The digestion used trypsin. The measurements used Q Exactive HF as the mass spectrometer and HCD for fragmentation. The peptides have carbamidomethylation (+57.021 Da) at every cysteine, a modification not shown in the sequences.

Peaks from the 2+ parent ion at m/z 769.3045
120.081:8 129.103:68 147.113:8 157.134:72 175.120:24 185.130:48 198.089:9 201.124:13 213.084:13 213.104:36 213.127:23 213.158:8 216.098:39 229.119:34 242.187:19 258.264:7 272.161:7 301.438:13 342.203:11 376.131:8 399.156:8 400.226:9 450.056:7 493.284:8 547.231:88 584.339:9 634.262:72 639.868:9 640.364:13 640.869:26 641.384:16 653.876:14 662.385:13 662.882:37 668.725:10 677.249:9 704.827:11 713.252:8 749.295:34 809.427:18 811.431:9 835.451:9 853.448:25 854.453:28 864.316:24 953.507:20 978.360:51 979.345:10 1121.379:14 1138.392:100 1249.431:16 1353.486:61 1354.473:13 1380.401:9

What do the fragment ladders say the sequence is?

The precursor at m/z 769.3045 with charge 2+ has a neutral mass of 1536.594 Da.

From a start of water plus a proton (19.018), the y ions read from the C-terminal end:
y1 175.120: +156.102 = R
y(n) 547.231: +372.111 = a gap, left open
y(n) 634.262: +87.031 = S
y(n) 749.295: +115.033 = D
y(n) 864.316: +115.021 = D
y(n) 978.360: +114.044 = N
y(n) 1138.392: +160.032 = C(+57.02)
y(n) 1353.486: +215.094 = tentatively N + T, or Q + S, order unknown
Delta (MH+ - last y): 184.12 = tentatively A + L/I, order unknown

Reading from the N-terminal end, the b series starts at a proton (1.007):
b2 185.130: +184.123 = tentatively A + L/I, order unknown
b3 272.161: +87.031 = S
b4 400.226: +128.065 = Q

The steps fix [184.123 Da]SQCNDDS[372.111 Da]R, where a mass stands for residues that they leave open.

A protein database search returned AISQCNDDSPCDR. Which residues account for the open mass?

184.123 Da is AI, whose residues add up to 184.121.
372.111 Da is PC(+57.02)D, whose residues add up to 372.110.
Total: 1536.593 Da calculated, 1536.594 Da from the precursor.

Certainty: 0.99
Peak labels:
* 1138.39 = y9+
* 547.23 = y4+
* 157.13 = a2+
* 634.26 = y5+
* 1353.49 = y11+
* 978.36 = y8+
* 185.13 = b2+
* 216.10 = internal-SQ
* 749.30 = y6+
* 864.32 = y7+
* 175.12 = y1+
* 1249.43 = y10-NH3+
* 1121.38 = y9-NH3+
* 201.12 = internal-IS
* 668.73 = y11-NH3++
* 198.09 = internal-SQ-H2O
* 400.23 = b4+
* 677.25 = y11++
* 376.13 = internal-SQC
* 272.16 = b3+